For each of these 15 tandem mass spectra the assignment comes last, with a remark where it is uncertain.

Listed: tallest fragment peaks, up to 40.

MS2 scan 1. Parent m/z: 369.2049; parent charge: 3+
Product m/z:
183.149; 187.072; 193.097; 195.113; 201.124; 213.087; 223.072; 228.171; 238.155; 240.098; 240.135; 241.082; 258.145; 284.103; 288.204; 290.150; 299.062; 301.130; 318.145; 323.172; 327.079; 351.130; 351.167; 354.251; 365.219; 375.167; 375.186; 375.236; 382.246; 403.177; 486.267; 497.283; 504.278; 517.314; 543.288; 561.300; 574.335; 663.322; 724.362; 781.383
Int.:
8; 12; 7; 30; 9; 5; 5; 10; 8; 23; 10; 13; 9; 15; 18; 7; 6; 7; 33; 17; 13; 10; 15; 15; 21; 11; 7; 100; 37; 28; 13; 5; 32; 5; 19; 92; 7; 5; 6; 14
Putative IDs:
1. KVPGYGESIR (confidence 99%)
Fragment annotation: 187.072 [internal GE], 201.124 [internal SI], 228.171 [b(2)], 288.204 [y(2)], 318.145 [internal PGY], 354.251 [a(4)], 365.219 [b(4)-17], 375.167 [internal PGYG], 375.236 [y(3)], 382.246 [b(4)], 486.267 [y(4)-18], 504.278 [y(4)], 543.288 [y(5)-18], 561.300 [y(5)], 724.362 [y(6)], 781.383 [y(7)]

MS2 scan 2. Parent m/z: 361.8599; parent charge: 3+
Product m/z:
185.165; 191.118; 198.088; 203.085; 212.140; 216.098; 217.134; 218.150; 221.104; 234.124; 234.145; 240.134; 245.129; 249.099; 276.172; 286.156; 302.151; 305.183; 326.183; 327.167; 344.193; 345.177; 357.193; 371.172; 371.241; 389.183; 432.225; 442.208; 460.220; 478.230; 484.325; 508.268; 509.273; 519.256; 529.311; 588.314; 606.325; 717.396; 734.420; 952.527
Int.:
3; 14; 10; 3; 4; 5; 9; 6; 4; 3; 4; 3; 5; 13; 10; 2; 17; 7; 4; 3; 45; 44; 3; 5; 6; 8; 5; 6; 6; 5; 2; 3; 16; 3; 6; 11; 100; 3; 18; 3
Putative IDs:
1. MAFKPFGSAK (confidence 99%)
Fragment annotation: 198.088 [internal GSA-18], 203.085 [b(2)], 216.098 [internal GSA], 217.134 [internal PF-28], 218.150 [y(2)], 245.129 [internal PF], 276.172 [internal FK], 302.151 [internal PFG], 305.183 [y(3)], 344.193 [y(4)-18], 345.177 [y(4)-17], 389.183 [internal PFGS], 460.220 [internal PFGSA], 509.273 [y(5)], 588.314 [y(6)-18], 606.325 [y(6)], 717.396 [y(7)-17], 734.420 [y(7)], 952.527 [y(9)]

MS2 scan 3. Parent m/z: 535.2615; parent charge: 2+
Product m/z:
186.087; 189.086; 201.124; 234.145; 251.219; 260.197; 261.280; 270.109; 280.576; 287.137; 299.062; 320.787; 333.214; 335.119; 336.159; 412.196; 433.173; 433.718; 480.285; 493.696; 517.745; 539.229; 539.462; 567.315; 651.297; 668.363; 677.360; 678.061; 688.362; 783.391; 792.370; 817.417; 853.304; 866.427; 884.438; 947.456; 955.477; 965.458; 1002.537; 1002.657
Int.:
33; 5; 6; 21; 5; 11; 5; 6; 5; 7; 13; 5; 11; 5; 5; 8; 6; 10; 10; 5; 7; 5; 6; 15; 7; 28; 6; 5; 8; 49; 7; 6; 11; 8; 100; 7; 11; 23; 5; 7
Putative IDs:
1. NATDTSFVSK (confidence 99%)
Fragment annotation: 186.087 [b(2)], 189.086 [internal TS], 234.145 [y(2)], 270.109 [b(3)-17], 287.137 [b(3)], 333.214 [y(3)], 433.718 [y(8)-18^2+], 480.285 [y(4)], 567.315 [y(5)], 668.363 [y(6)], 783.391 [y(7)], 866.427 [y(8)-18], 884.438 [y(8)], 955.477 [y(9)]

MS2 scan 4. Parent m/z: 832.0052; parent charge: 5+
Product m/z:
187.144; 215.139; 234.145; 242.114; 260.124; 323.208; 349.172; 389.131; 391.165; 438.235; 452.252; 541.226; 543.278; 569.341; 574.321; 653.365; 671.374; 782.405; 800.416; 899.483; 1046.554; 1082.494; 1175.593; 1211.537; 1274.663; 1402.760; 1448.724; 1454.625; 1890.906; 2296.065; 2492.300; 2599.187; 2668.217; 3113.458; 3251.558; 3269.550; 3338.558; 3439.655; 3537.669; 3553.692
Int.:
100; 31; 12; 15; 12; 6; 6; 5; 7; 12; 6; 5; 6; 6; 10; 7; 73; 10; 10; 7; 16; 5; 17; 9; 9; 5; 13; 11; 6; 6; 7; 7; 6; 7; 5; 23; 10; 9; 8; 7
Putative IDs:
1. (pyro)-QGLSEEFWKGYAVSAGAIHFTDSQLTSSIDSFIVYYR (confidence 50%)
Fragment annotation: 782.405 [y(13)^2+], 1175.593 [y(9)]

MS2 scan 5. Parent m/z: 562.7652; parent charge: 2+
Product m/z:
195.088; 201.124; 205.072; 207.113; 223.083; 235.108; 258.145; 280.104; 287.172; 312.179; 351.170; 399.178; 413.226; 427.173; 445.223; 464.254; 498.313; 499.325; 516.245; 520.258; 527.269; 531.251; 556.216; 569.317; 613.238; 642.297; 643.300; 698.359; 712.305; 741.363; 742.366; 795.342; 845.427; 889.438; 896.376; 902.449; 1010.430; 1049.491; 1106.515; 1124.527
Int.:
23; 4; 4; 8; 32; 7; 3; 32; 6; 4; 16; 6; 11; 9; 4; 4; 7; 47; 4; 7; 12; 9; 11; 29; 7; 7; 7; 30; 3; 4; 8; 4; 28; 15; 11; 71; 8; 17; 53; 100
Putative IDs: no reliable match

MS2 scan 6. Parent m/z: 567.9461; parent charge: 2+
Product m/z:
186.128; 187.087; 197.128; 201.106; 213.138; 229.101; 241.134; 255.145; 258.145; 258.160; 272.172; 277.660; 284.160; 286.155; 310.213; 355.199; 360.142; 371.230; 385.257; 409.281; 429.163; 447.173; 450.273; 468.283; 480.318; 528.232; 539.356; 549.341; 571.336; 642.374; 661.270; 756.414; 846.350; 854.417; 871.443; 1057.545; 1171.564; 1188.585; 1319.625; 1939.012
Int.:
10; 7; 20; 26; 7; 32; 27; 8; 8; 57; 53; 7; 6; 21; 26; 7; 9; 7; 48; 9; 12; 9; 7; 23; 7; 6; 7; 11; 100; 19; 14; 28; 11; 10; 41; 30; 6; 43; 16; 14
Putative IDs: none found

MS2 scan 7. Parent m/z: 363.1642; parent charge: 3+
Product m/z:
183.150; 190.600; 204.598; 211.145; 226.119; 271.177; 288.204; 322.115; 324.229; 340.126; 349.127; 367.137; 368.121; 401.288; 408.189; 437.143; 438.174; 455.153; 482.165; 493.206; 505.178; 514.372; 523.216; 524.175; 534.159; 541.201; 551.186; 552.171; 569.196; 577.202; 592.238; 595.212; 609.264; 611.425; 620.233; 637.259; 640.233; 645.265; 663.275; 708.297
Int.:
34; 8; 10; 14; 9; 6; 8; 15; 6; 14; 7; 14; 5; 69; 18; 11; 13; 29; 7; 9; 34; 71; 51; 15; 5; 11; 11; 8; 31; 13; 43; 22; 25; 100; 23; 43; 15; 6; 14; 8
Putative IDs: none found

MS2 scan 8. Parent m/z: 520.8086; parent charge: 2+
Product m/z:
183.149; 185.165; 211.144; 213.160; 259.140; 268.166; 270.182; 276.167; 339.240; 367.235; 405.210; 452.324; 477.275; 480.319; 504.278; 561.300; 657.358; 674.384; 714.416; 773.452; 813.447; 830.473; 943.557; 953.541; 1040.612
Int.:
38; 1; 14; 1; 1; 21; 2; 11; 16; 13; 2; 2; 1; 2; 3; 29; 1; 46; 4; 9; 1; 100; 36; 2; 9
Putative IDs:
1. IVNVKNPEK (confidence 40%)
Fragment annotation: 185.165 [a(2)], 213.160 [b(2)], 714.416 [y(6)], 1040.612 [precursor]

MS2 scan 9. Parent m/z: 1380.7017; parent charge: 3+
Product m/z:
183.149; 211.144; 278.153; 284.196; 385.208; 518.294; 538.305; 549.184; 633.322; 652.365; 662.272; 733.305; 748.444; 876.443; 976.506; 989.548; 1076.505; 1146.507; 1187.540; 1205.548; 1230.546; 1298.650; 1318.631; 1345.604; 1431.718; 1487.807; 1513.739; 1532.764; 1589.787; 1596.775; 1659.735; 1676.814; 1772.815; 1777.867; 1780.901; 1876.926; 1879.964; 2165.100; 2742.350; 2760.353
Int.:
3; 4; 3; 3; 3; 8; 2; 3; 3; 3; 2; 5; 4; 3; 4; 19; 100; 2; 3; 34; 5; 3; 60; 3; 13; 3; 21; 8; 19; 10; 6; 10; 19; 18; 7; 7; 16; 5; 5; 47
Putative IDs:
1. AVLPISEETDKDTNPIGVAVDVVTSGTILEPCSGVDTIER (confidence 90%)
Fragment annotation: 183.149 [internal LP-28], 211.144 [internal LP], 284.196 [b(3)], 385.208 [internal VAVD], 518.294 [y(4)], 633.322 [y(5)], 876.443 [y(8)], 1076.505 [y(10)], 1187.540 [y(11)-18], 1205.548 [y(11)], 1298.650 [b(12)], 1318.631 [y(12)], 1431.718 [y(13)], 1513.739 [b(14)], 1532.764 [y(14)], 1589.787 [y(15)], 1676.814 [y(16)], 1777.867 [y(17)], 1780.901 [b(17)], 1876.926 [y(18)], 1879.964 [b(18)], 2165.100 [b(21)]

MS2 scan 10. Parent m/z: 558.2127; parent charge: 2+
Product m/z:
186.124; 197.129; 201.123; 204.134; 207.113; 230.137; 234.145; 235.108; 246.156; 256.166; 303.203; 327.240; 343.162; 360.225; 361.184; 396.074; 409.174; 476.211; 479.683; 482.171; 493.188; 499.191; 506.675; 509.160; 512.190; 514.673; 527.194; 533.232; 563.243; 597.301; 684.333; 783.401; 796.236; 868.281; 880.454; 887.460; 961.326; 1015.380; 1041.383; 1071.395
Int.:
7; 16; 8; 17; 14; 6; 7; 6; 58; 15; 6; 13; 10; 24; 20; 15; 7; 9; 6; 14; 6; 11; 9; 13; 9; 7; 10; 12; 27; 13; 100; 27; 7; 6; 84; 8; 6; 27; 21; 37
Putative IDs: not identified

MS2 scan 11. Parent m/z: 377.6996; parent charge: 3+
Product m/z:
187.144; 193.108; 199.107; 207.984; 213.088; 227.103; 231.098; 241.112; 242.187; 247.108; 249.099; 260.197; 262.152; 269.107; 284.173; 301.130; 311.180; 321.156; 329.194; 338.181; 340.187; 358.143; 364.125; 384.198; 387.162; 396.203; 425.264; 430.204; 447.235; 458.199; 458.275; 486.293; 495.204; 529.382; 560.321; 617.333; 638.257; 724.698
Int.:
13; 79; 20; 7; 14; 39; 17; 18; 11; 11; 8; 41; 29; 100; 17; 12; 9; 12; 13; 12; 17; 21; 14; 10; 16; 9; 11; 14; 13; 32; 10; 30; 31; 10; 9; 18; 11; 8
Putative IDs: unknown

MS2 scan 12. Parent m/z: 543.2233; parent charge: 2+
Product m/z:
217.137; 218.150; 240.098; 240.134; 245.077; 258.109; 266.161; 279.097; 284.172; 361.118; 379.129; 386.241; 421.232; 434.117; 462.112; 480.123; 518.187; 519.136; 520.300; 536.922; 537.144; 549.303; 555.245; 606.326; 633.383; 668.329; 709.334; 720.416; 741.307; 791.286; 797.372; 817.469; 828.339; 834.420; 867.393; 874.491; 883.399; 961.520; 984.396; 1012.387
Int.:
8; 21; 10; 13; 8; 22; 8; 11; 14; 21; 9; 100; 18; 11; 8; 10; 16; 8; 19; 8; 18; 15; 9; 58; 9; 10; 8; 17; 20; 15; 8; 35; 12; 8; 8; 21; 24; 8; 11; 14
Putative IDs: no peptide assigned

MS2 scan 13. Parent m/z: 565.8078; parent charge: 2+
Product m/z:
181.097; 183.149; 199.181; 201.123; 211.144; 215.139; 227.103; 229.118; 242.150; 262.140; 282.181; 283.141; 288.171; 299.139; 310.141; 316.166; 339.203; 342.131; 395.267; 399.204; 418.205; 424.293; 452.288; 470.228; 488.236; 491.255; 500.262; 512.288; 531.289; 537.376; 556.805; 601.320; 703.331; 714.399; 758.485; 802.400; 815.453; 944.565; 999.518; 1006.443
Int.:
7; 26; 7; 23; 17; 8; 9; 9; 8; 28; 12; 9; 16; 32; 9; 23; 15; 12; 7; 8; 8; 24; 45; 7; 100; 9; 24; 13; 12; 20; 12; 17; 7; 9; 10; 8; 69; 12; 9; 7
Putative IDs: unknown

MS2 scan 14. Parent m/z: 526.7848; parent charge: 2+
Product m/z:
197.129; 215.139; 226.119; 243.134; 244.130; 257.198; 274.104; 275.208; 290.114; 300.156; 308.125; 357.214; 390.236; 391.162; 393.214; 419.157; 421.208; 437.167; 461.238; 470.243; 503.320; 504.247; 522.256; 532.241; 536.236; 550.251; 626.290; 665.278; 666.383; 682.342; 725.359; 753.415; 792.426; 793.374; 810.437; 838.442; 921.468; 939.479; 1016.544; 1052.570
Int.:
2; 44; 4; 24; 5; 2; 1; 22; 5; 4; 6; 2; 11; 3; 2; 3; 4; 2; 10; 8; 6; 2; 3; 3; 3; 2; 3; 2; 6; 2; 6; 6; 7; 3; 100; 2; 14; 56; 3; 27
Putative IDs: unidentified

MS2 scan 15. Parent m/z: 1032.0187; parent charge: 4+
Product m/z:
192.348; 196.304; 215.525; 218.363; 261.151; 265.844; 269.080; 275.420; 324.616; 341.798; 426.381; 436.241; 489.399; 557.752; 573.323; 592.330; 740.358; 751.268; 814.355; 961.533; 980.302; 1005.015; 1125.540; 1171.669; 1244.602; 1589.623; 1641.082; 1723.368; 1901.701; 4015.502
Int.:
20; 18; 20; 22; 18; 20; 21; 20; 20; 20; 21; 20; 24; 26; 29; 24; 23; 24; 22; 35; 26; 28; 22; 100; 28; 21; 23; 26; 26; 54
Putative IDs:
1. DTLNAM(ox)NAPLQGYPTELFPMQLYTLDPLGNVVGVTSTK (confidence 35%)
2. DTLNAMNAPLQGYPTELFPM(ox)QLYTLDPLGNVVGVTSTK (confidence 25%)
Positional isomers that this scan does not fully resolve.
Fragment annotation (first sequence): 436.241 [y(4)], 592.330 [y(6)], 961.533 [y(10)], 1171.669 [y(12)], 1723.368 [y(32)-18^2+]

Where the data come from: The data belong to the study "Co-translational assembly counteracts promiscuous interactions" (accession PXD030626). The sample analysed here came from Saccharomyces cerevisiae. Strep-Tactin affinity pull-down eluates reduced (TCEP), alkylated (IAA), S-trap tryptic digestion, OASIS desalting; nano-LC C18 (50 cm) 90 min gradient, data-dependent HCD on Orbitrap Fusion Lumos. Protease used: trypsin. The measurements were made on Orbitrap Fusion Lumos. The software merged each recognised isotope cluster into one peak at charge 1.